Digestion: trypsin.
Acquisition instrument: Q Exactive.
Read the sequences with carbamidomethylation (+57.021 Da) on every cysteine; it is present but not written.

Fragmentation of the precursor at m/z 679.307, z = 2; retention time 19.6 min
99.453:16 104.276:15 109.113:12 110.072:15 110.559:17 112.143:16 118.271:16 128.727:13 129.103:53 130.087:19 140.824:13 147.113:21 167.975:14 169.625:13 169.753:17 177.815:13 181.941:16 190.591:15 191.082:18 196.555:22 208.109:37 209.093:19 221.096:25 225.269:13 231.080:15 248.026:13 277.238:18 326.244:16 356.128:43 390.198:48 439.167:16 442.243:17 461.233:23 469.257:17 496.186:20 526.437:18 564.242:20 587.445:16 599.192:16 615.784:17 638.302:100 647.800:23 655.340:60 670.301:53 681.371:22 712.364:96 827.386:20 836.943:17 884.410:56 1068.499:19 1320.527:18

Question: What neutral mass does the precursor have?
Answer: By the relation M = (m/z − 1.00728) × 2, M is 1356.599 Da.

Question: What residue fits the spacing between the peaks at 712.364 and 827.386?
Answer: Delta = 115.022; match: aspartate (D) (residue mass 115.027).

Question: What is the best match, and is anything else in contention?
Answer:
1. QPM[+15.9949]TGDGPPAGGEK 99%

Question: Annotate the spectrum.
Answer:
m/z 147.113: y_1
m/z 390.198: y_4
m/z 461.233: y_5
m/z 655.340: y_7
m/z 712.364: y_8
m/z 827.386: y_9
m/z 884.410: y_10
m/z 129.103: y_1-H2O
m/z 130.087: y_1-NH3
m/z 638.302: y_7-NH3
m/z 1068.499: y_12-CH4SO
m/z 208.109: b_2-H2O
m/z 209.093: b_2-NH3
m/z 356.128: b_3-NH3
m/z 670.301: precursor-H2O++